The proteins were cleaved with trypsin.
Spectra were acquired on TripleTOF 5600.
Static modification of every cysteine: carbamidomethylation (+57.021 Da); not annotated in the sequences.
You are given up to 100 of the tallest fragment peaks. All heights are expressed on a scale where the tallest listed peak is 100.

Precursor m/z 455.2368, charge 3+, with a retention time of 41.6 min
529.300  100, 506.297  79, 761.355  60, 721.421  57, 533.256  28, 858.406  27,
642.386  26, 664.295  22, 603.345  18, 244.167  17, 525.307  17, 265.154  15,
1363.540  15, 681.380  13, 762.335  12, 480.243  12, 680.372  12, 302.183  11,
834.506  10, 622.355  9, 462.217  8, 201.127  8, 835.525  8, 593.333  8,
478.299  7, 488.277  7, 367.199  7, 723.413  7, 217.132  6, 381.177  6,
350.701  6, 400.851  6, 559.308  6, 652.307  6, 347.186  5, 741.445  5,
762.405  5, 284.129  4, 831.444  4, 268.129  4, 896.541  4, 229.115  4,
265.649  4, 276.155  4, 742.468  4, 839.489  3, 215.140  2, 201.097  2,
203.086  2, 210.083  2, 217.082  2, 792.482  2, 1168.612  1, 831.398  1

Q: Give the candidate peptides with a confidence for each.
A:
1. KYTLPPMADAEK | 99%

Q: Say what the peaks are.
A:
ion	m/z
y2+	276.155
y3+	347.186
y4+	462.217
y5+	533.256
y6+	664.295
y7+	761.355
y7++	381.177
y8+	858.406
b4+	506.297
b5+	603.345
b5++	302.183
b6++	350.701
b7+	831.444
a4+	478.299

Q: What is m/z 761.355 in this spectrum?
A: m/z 761.355 corresponds to y7+, i.e. the last 7 residues (PMADAEK), charge 1+.

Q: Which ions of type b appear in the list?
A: b4, b5, b6 and b7.